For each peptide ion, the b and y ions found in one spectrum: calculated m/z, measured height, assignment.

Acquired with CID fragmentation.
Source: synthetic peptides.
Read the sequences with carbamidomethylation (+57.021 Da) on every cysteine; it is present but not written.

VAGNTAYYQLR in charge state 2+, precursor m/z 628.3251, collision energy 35
228.13[0.020] b3, 288.20[0.100] y2, 342.18[0.100] b4, 416.26[0.230] y3, 443.22[0.110] b5
457.74[0.020] y7++, 514.26[0.160] b6, 543.27[0.160] y9++, 578.79[0.130] y10++, 579.32[0.690] y4
677.33[0.080] b7, 742.39[1.000] y5, 813.43[0.770] y6, 840.39[0.050] b8, 914.47[0.390] y7
968.45[0.050] b9, 1028.52[0.070] y8, 1081.53[0.090] b10, 1085.54[0.390] y9, 1156.57[0.030] y10

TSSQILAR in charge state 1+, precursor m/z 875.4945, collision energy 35
246.16[0.050] y2, 359.24[0.210] y3, 404.18[0.450] b4, 472.32[0.800] y4, 517.26[1.000] b5
600.38[0.450] y5, 630.35[0.510] b6, 687.41[0.690] y6, 701.38[0.470] b7, 774.45[0.460] y7

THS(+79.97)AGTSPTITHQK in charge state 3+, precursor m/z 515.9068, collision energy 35
239.11[0.380] b2, 257.14[0.110] y4++, 275.17[0.160] y2, 313.68[0.050] y5++, 318.11[0.010] b6++
361.63[0.030] b7++, 364.21[0.010] y6++, 406.11[0.040] b3, 410.16[0.010] b8++, 412.73[1.000] y7++
456.25[0.240] y8++, 460.68[0.080] b9++, 477.15[0.520] b4, 506.77[0.280] y9++, 534.17[0.050] b5
535.29[0.110] y10++, 567.74[0.030] b11++, 570.80[0.110] y11++, 626.36[0.290] y5, 635.22[0.080] b6
636.27[0.170] b12++, 654.30[0.210] y12++, 700.30[0.070] b13++, 722.25[0.160] b7, 722.83[0.050] y13++
727.41[0.200] y6, 824.46[0.230] y7, 911.49[0.020] y8, 920.35[0.030] b9

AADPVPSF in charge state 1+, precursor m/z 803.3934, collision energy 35
253.12[0.030] y2, 350.17[0.970] y3, 355.16[0.060] b4, 449.24[0.020] y4, 454.23[1.000] b5
546.29[0.590] y5, 551.28[0.030] b6, 638.31[0.350] b7, 661.32[0.160] y6

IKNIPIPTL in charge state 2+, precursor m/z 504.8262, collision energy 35
233.15[0.040] y2, 242.19[0.040] b2, 330.20[0.860] y3, 356.23[0.040] b3, 388.76[0.050] b7++
439.28[0.290] b8++, 443.29[0.050] y4, 448.28[0.040] y8++, 469.31[0.810] b4, 540.34[0.850] y5
566.37[0.050] b5, 653.42[0.010] y6, 679.45[1.000] b6, 767.47[0.070] y7, 776.50[0.020] b7
877.55[0.070] b8, 895.56[0.040] y8

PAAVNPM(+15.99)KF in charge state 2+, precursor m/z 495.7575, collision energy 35
166.09[0.220] y1, 169.10[0.400] b2, 240.13[0.550] b3, 269.64[0.010] y4++, 294.18[0.280] y2
326.66[0.050] y5++, 339.20[0.400] b4, 376.19[0.020] y6++, 411.71[0.030] y7++, 413.22[0.280] b8++
441.22[0.170] y3, 447.23[0.110] y8++, 453.25[0.530] b5, 538.27[0.840] y4, 550.30[0.030] b6
652.31[0.790] y5, 697.33[0.500] b7, 751.38[0.360] y6, 822.42[1.000] y7, 825.43[0.220] b8
893.45[0.260] y8

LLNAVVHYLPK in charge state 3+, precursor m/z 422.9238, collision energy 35
227.18[0.090] b2, 244.17[0.010] y2, 329.19[0.010] y5++, 378.72[0.010] y6++, 428.26[0.020] y7++
463.78[0.030] y8++, 512.30[0.020] b9++, 520.80[1.000] y9++, 577.34[0.260] y10++, 657.37[0.020] y5
756.44[0.030] y6, 855.51[0.010] y7

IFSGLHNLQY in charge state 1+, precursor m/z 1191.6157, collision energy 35
518.30[0.010] b5, 655.36[0.230] b6, 674.33[0.200] y5, 769.40[0.360] b7, 787.41[0.020] y6
844.43[0.070] y7, 882.48[0.760] b8, 931.46[0.180] y8, 1010.54[1.000] b9, 1078.53[0.030] y9

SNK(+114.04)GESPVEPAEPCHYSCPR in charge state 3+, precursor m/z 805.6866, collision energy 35
315.65[0.010] b5++, 410.18[0.040] y6++, 432.20[0.020] y3, 444.22[0.160] b3, 490.20[0.010] y7++
501.24[0.040] b4, 519.23[0.060] y4, 521.74[0.020] b9++, 538.72[0.420] y8++, 570.27[0.010] b10++
603.24[0.040] y9++, 630.28[0.100] b5, 638.76[0.010] y10++, 670.31[0.020] b12++, 682.30[0.110] y5
687.29[1.000] y11++, 717.32[0.190] b6, 718.84[0.040] b13++, 751.81[0.100] y12++, 819.36[0.060] y6
849.87[0.720] y14++, 867.38[0.020] b15++, 893.39[0.260] y15++, 913.44[0.050] b8, 948.91[0.090] b16++
957.91[0.140] y16++, 979.39[0.020] y7, 986.42[0.240] y17++, 1042.48[0.190] b9, 1072.44[0.020] b18++
1076.44[0.180] y8, 1107.49[0.050] y18++, 1205.48[0.010] y9, 1210.57[0.010] b11, 1339.61[0.060] b12
1373.57[0.070] y11